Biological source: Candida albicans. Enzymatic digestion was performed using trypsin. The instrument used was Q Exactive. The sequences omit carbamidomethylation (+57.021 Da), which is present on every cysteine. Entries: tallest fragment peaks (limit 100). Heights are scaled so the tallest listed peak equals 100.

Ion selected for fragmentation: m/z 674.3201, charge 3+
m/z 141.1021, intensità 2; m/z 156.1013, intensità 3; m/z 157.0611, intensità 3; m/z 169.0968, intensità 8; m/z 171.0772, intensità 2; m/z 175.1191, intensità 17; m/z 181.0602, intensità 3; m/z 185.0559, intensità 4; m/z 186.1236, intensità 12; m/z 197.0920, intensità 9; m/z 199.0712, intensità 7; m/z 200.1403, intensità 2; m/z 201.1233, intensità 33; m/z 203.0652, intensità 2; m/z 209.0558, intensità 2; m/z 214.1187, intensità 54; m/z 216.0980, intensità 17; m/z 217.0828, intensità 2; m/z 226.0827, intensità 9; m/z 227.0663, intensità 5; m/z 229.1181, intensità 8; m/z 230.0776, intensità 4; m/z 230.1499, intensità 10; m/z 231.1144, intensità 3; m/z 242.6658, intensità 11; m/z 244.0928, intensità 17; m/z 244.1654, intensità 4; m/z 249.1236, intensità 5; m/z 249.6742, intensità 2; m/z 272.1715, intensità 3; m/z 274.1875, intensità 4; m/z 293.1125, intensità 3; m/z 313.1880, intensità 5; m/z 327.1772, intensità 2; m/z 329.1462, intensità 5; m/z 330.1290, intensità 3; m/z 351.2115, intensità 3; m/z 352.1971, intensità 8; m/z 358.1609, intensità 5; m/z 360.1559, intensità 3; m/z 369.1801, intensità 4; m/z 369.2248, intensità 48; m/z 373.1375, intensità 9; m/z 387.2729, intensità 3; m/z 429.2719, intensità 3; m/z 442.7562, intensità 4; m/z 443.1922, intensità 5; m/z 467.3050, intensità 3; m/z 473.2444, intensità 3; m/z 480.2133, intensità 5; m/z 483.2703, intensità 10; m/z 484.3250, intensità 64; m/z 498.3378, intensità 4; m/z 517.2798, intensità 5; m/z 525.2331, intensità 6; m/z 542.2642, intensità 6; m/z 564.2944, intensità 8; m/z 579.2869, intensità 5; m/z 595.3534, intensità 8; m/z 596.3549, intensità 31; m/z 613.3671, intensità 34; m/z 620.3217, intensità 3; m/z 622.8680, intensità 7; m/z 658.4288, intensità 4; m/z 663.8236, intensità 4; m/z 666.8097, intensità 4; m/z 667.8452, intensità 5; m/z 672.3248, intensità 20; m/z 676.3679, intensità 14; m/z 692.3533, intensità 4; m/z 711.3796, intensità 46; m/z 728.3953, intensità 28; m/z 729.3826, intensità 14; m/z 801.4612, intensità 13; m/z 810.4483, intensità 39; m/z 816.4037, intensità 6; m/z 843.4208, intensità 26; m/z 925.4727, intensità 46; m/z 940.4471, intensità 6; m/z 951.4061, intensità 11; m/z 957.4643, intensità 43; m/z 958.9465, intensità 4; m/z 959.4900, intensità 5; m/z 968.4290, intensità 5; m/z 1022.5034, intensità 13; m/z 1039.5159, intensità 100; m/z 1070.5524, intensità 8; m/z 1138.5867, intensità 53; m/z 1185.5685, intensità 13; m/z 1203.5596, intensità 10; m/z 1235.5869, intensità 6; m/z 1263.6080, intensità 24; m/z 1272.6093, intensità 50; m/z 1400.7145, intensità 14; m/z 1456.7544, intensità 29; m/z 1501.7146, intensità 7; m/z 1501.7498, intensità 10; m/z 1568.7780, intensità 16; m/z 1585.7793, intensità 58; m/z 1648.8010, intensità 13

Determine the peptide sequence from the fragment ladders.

A neutral mass of 2019.938 Da follows from the precursor at m/z 674.3201 with charge 3+.

Series: y; read from: C-terminus; start: water plus a proton (19.018):
y1 175.1191: +156.1013 = R
y2 274.1875: +99.0684 = V
y3 387.2729: +113.0854 = L/I
y4 484.3250: +97.0521 = P
y5 613.3671: +129.0421 = E
y6 728.3953: +115.0282 = D
y7 843.4208: +115.0255 = D
y8 957.4643: +114.0435 = N
y9 1070.5524: +113.0881 = L/I
y10 1185.5685: +115.0161 = D
y11 1272.6093: +87.0408 = S
y12 1400.7145: +128.1052 = K
y13 1501.7498: +101.0353 = T
Remaining mass between the last y ion and MH+: 519.20 = an unresolved gap

b series, read from the N-terminus, beginning at a proton (1.007):
b2 244.0928: +243.0855 = a gap that could be D + Q, or E + N, or G + W
b3 373.1375: +129.0447 = E
b ion 951.4061: +578.2686 = an unresolved gap

The complement of y 1501.7498 lies 147.07 from b 373.1375: F

What the steps support is {243.0855}EFTKSDLNDDEPLVR; they leave the rest open. Any L could be I.

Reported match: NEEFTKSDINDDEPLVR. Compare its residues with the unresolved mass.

243.0855: NE, 243.086 by calculation
The whole peptide comes to 2019.939 Da, against 2019.938 measured.

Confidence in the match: 99%
Annotation:
- y1, 175.1191
- a2, 216.0980
- b2-H2O, 226.0827
- b2-NH3, 227.0663
- y4(2+), 242.6658
- b2, 244.0928
- y2, 274.1875
- b3, 373.1375
- y3, 387.2729
- y4, 484.3250
- y5-H2O, 595.3534
- y5, 613.3671
- y6, 728.3953
- y14-NH3(2+), 816.4037
- y7, 843.4208
- b8, 951.4061
- y8, 957.4643
- y9, 1070.5524
- y10, 1185.5685
- y11, 1272.6093
- y12, 1400.7145
- y13, 1501.7498